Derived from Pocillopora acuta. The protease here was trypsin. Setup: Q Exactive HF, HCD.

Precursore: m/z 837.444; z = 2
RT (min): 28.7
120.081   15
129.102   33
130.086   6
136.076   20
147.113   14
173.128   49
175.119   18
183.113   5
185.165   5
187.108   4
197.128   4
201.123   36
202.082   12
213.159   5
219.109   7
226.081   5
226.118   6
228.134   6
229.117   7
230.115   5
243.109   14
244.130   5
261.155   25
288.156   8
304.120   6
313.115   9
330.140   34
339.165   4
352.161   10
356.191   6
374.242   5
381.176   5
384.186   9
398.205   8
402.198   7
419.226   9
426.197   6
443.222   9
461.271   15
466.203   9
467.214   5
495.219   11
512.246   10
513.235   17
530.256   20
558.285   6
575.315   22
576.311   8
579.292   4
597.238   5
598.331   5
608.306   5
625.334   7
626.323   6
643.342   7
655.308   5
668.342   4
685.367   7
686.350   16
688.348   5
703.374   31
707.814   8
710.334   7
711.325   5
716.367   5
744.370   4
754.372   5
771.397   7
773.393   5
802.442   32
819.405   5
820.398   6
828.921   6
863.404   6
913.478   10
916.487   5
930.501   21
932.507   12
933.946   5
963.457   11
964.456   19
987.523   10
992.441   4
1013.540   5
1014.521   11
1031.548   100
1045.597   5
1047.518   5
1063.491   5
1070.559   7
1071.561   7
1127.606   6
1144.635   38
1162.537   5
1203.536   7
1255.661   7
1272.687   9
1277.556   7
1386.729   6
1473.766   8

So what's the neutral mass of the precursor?
1672.873 Da, where the mass equals 2 times (m/z − 1.00728).

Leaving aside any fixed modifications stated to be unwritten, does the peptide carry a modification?
Nope.

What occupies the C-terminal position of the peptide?
Lysine [K].

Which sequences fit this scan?
  SISNQITQVQNSLNK (0.99)

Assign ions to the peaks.
129.102 y1-H2O
130.086 y1-NH3
147.113 y1
173.128 a2
183.113 b2-H2O
201.123 b2
202.082 internal SN
228.134 internal QV
230.115 internal TQ
243.109 internal NQ
244.130 y2-NH3
261.155 y2
288.156 b3
330.140 internal SNQ
356.191 internal NQI
374.242 y3
384.186 b4-H2O
402.198 b4
443.222 internal ISNQ
461.271 y4
512.246 b5-H2O
513.235 b5-NH3
530.256 b5
558.285 y5-NH3
575.315 y5
625.334 b6-H2O
643.342 b6
685.367 y6-H2O
686.350 y6-NH3
703.374 y6
802.442 y7
913.478 y8-NH3
930.501 y8
1013.540 y9-H2O
1014.521 y9-NH3
1031.548 y9
1127.606 y10-NH3
1144.635 y10
1255.661 y11-NH3
1272.687 y11
1386.729 y12
1473.766 y13

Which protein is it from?
Dolichyl-diphosphooligosaccharide--protein glycosyltransferase subunit 1 (pdam_00019803, A0A3M6TRI0, Pocillopora damicornis), residues 520 to 534; number of other genes with the same peptide: 1.

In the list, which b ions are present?
b2, b3, b4, b5 and b6.